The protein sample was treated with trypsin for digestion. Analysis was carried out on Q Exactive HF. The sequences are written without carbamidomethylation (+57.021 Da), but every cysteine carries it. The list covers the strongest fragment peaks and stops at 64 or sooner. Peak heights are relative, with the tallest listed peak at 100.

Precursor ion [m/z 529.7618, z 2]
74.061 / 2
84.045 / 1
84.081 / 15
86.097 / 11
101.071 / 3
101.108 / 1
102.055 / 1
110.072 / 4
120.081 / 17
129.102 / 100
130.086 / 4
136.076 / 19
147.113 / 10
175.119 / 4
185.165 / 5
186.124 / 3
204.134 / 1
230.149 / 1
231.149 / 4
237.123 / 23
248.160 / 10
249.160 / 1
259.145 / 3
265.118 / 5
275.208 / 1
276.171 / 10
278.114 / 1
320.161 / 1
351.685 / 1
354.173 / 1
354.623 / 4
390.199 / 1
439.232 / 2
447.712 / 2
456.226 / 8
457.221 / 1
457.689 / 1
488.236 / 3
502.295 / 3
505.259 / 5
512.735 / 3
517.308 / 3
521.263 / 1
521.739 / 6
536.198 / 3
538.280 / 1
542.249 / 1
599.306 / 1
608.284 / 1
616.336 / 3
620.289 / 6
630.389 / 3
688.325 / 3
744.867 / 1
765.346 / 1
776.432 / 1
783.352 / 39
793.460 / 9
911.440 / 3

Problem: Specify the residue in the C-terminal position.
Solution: Lysine, symbol K.

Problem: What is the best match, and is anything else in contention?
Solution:
1) FKYDQETK (0.99)

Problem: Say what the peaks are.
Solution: y(1)-H2O = 129.102, y(6) = 783.352, Imm-Y = 136.076, Imm-F = 120.081, Imm-K-NH3 = 84.081, y(1) = 147.113, y(2) = 248.160, b(2) = 276.171, y(7)++ = 456.226, y(5) = 620.289, y(4) = 505.259, y(1)-NH3 = 130.086, y(4)-NH3 = 488.236, y(7) = 911.440, Imm-Q = 101.071, YDQE internal = 536.198, b(2)-NH3 = 259.145, Imm-T = 74.061, b(3) = 439.232, Imm-E-H2O = 84.045, Imm-E = 102.055, y(6)-H2O = 765.346, y(2)-H2O = 230.149, Imm-K = 101.108